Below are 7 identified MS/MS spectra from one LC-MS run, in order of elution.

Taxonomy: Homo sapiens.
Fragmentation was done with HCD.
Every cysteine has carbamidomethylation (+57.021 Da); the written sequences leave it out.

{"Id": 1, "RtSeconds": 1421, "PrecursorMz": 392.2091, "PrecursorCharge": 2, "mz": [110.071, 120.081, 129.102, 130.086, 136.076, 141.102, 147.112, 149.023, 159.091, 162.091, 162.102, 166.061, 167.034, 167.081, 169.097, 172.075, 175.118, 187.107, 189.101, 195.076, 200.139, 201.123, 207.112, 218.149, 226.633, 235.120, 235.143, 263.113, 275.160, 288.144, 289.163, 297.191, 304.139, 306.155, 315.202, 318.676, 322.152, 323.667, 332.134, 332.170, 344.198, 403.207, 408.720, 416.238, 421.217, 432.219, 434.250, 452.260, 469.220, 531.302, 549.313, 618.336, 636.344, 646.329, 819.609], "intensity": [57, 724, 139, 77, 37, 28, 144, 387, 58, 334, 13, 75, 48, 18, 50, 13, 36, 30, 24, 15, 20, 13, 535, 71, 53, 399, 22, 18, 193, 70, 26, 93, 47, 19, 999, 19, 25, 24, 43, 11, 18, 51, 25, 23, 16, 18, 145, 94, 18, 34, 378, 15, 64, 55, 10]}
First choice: FSPHPAK
ID confidence: 99%
Modified residues: none
Precursor neutral mass: 782.404 Da
Residues the ladder does not order: none
Fragment assignments: 110.071 imm H, 120.081 imm F, 129.102 y1-H2O, 130.086 y1-NH3, 141.102 internal-PA-CO, 147.112 y1, 169.097 internal-PA, 200.139 y2-H2O, 201.123 y2-NH3, 207.112 a2, 218.149 y2, 226.633 y4^2, 235.120 internal-PH, 275.160 y5^2, 297.191 y3-H2O, 304.139 internal-SPH-H2O, 306.155 internal-HPA, 315.202 y3, 318.676 y6^2, 322.152 internal-SPH, 332.170 internal-PHP, 403.207 internal-PHPA, 434.250 y4-H2O, 452.260 y4, 469.220 b4, 549.313 y5, 618.336 y6-H2O, 636.344 y6

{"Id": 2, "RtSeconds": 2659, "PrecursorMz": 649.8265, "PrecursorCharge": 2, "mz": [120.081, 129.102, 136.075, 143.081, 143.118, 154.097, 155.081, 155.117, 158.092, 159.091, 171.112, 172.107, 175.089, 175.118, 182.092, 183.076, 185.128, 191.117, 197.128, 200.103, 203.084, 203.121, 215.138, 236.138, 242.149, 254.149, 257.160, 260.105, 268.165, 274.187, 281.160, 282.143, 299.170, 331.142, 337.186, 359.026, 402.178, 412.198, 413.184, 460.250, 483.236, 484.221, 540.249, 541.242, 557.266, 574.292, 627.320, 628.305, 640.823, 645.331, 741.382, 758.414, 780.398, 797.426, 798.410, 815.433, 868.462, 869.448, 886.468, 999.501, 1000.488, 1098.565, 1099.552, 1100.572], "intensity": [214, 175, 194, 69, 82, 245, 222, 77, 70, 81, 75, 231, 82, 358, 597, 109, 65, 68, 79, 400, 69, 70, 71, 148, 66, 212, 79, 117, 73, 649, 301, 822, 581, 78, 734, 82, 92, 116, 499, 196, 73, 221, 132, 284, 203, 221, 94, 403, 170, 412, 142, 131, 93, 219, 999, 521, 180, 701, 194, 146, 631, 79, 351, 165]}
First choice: [-17.0265]-QAVMAGLANGEVR
ID confidence: 99%
Modified residues: cyclisation to pyroglutamate on the N-terminus
Precursor neutral mass: 1297.638 Da
Residues the ladder does not order: Q1-A2, G10-E11
Fragment assignments: 143.118 internal-AV-CO, 155.081 a2, 158.092 y1-NH3, 171.112 internal-AV, 175.089 internal-MA-CO, 175.118 y1, 183.076 b2, 185.128 internal-LA, 203.084 internal-MA, 242.149 internal-AGL, 254.149 a3, 257.160 y2-NH3, 260.105 internal-MAG, 274.187 y2, 282.143 b3, 299.170 internal-LAN, 413.184 b4, 460.250 y4, 484.221 b5, 541.242 b6, 557.266 y5-NH3, 574.292 y5, 627.320 y6-H2O, 628.305 y6-NH3, 640.823 precursor-H2O^2, 645.331 y6, 741.382 y7-NH3, 758.414 y7, 797.426 y8-H2O, 798.410 y8-NH3, 815.433 y8, 868.462 y9-H2O, 869.448 y9-NH3, 886.468 y9, 999.501 y10-H2O, 1000.488 y10-NH3, 1098.565 y11-H2O, 1099.552 y11-NH3

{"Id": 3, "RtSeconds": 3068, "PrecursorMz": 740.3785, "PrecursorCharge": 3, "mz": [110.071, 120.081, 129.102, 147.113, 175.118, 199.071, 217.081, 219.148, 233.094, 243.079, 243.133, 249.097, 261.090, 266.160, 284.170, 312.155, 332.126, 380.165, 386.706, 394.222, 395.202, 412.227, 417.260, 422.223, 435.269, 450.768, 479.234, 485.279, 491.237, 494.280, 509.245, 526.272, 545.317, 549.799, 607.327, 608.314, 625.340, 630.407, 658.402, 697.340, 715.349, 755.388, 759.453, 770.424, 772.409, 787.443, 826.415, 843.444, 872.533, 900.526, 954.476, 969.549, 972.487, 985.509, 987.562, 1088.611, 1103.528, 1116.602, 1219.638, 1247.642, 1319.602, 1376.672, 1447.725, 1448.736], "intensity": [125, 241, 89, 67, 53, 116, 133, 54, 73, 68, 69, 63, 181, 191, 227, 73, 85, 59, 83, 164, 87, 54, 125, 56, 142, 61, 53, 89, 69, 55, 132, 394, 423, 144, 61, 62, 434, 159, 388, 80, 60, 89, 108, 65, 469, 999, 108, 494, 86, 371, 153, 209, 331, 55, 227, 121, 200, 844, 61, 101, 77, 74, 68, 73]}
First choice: RFLQLELSEMEAFVNQHK
ID confidence: 99%
Modified residues: none
Precursor neutral mass: 2218.114 Da
Residues the ladder does not order: R1-L3
Fragment assignments: 110.071 imm H, 120.081 imm F, 129.102 y1-H2O, 147.113 y1, 199.071 internal-SE-H2O, 217.081 internal-SE, 233.094 internal-EM-CO, 243.079 internal-EM-H2O, 243.133 internal-LE, 261.090 internal-EM, 266.160 y2-H2O, 284.170 y2, 332.126 internal-MEA, 380.165 internal-NQH, 386.706 y6^2, 394.222 b6^2, 395.202 y3-NH3, 412.227 y3, 417.260 b3, 422.223 y7^2, 450.768 b7^2, 479.234 internal-VNQH, 485.279 b8-H2O^2, 494.280 b8^2, 509.245 y4-NH3, 526.272 y4, 545.317 b4, 549.799 b9-H2O^2, 608.314 y5-NH3, 625.340 y5, 630.407 a5, 658.402 b5, 755.388 y6-NH3, 759.453 a6, 770.424 b6-NH3, 772.409 y6, 787.443 b6, 826.415 y7-NH3, 843.444 y7, 872.533 a7, 900.526 b7, 954.476 y8-H2O, 969.549 b8-H2O, 972.487 y8, 987.562 b8, 1088.611 a9, 1103.528 y9, 1116.602 b9, 1247.642 b10, 1319.602 y11, 1376.672 b11, 1447.725 b12, 1448.736 b12 iso1

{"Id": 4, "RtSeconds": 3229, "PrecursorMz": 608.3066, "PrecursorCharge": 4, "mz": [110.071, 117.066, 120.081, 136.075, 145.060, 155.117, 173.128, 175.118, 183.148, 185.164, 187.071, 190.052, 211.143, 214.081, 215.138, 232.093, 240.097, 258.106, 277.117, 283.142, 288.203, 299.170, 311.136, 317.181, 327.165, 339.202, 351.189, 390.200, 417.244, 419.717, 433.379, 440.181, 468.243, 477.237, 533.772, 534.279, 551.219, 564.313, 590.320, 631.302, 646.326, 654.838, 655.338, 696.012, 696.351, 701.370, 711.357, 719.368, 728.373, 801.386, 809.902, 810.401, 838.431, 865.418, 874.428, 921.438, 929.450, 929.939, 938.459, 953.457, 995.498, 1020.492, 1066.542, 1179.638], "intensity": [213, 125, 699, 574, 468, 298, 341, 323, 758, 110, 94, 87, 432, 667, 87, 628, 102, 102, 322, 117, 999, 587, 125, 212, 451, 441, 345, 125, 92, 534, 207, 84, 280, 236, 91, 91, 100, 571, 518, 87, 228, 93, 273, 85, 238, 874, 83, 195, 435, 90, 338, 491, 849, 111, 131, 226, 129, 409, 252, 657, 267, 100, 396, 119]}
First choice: SGSIPLQEYFELIDHHFELR
ID confidence: 99%
Modified residues: none
Precursor neutral mass: 2429.197 Da
Residues the ladder does not order: S1-G2, P5-L6
Fragment assignments: 110.071 imm H, 117.066 a2, 120.081 imm F, 136.075 imm Y, 145.060 b2, 175.118 y1, 183.148 internal-IP-CO, 211.143 internal-IP, 214.081 b3-H2O, 232.093 b3, 240.097 internal-QE-H2O, 258.106 internal-QE, 277.117 internal-FE, 283.142 internal-YF-CO, 288.203 y2, 311.136 internal-YF, 327.165 b4-H2O, 339.202 internal-PLQ, 351.189 y5^2, 390.200 internal-FEL, 417.244 y3, 419.717 y6^2, 440.181 internal-EYF, 468.243 internal-PLQE, 477.237 y7^2, 533.772 y8^2, 564.313 y4, 590.320 y9^2, 646.326 y10-NH3^2, 654.838 y10^2, 696.012 y16^3, 701.370 y5, 719.368 y11-H2O^2, 728.373 y11^2, 801.386 y12-NH3^2, 809.902 y12^2, 810.401 y12^2 iso1, 838.431 y6, 865.418 b15^2, 874.428 y13^2, 929.450 y14-H2O^2, 929.939 y14-NH3^2, 938.459 y14^2, 953.457 y7, 1066.542 y8, 1179.638 y9

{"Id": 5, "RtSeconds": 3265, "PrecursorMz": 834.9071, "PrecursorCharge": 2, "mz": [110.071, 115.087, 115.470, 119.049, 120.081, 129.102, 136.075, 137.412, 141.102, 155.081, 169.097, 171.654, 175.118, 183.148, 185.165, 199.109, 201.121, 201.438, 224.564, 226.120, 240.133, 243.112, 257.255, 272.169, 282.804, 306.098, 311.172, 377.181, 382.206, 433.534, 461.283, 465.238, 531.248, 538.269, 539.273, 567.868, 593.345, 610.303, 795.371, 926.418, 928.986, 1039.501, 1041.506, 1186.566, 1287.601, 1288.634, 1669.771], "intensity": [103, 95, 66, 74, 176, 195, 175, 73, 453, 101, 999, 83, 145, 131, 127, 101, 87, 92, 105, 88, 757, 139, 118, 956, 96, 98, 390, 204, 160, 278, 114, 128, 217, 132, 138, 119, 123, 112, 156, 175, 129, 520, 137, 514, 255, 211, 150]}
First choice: PAAAATFLMEQHEPR
ID confidence: 99%
Modified residues: none
Precursor neutral mass: 1667.800 Da
Residues the ladder does not order: P1-A2, E10-Q11, H12-E13
Fragment assignments: 110.071 imm H, 120.081 imm F, 141.102 a2, 169.097 b2, 175.118 y1, 240.133 b3, 272.169 y2, 311.172 b4, 382.206 b5, 465.238 b6-H2O, 538.269 y4, 795.371 y6, 926.418 y7, 1039.501 y8, 1186.566 y9, 1287.601 y10

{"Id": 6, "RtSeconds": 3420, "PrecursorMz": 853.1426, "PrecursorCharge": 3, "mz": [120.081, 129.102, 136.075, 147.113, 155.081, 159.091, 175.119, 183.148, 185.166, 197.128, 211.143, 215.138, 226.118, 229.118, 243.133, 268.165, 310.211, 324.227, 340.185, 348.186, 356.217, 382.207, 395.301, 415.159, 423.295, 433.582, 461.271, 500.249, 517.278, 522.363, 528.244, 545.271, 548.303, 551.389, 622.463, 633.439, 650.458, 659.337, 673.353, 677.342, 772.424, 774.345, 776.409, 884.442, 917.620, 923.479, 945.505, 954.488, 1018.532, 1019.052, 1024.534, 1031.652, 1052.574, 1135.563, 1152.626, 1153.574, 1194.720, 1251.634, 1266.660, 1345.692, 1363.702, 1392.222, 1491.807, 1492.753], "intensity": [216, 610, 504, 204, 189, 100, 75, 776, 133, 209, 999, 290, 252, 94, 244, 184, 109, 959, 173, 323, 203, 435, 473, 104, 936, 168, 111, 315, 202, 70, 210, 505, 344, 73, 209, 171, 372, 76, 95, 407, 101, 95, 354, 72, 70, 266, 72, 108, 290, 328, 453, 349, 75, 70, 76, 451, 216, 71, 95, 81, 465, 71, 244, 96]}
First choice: KVPLLVPGLNYPLETFVESLSNK
ID confidence: 99%
Modified residues: none
Precursor neutral mass: 2556.406 Da
Residues the ladder does not order: K1-L5, P7-L9, S21-N22
Fragment assignments: 120.081 imm F, 129.102 y1-H2O, 136.075 imm Y, 147.113 y1, 155.081 internal-PG, 197.128 internal-VP, 211.143 b2-NH3, 215.138 internal-LE-CO, 229.118 internal-VE, 243.133 internal-LE, 268.165 internal-PGL, 310.211 internal-VPL, 324.227 internal-PLL, 340.185 internal-PLE, 348.186 y3, 382.207 internal-PGLN, 423.295 internal-VPLL, 461.271 y4, 545.271 internal-PGLNY, 548.303 y5, 551.389 b5, 622.463 a6, 633.439 b6-NH3, 650.458 b6, 659.337 y6-H2O, 673.353 y12-H2O^2, 677.342 y6, 776.409 y7, 917.620 b9, 923.479 y8, 954.488 y17^2, 1024.534 y9, 1031.652 b10, 1135.563 y10-H2O, 1153.574 y10, 1194.720 b11, 1266.660 y11, 1345.692 y12-H2O, 1363.702 y12

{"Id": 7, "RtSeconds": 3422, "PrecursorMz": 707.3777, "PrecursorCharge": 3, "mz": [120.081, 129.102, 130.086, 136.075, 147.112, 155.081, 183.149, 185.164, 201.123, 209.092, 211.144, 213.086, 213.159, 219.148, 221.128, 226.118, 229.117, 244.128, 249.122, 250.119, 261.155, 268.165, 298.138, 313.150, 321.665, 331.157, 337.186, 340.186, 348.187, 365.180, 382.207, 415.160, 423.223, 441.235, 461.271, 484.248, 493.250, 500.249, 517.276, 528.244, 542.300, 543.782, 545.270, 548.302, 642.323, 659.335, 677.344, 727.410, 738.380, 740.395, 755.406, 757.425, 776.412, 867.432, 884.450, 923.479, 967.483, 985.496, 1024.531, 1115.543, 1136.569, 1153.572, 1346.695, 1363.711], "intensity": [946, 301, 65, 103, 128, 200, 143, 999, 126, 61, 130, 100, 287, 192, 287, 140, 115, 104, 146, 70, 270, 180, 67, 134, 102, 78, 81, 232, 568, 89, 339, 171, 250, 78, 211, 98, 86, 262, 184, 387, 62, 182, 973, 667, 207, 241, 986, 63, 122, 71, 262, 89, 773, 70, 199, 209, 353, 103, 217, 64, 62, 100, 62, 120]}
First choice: LVPGLNYPLETFVESLSNK
ID confidence: 99%
Modified residues: none
Precursor neutral mass: 2119.111 Da
Residues the ladder does not order: L1-V2, P3-Y7, P8-L9
Fragment assignments: 120.081 imm F, 129.102 y1-H2O, 130.086 y1-NH3, 136.075 imm Y, 147.112 y1, 155.081 internal-PG, 183.149 internal-PL-CO, 185.164 a2, 201.123 internal-SL, 211.144 internal-PL, 213.159 b2, 221.128 internal-TF-CO, 229.117 internal-VE, 244.128 y2-NH3, 249.122 internal-TF, 261.155 y2, 268.165 internal-PGL, 331.157 y3-NH3, 340.186 internal-PLE, 348.187 y3, 382.207 internal-PGLN, 441.235 internal-PLET, 461.271 y4, 545.270 internal-PGLNY, 548.302 y5, 642.323 internal-PGLNYP, 659.335 y6-H2O, 677.344 y6, 740.395 b7-NH3, 757.425 b7, 776.412 y7, 923.479 y8, 1024.531 y9, 1153.572 y10, 1363.711 y12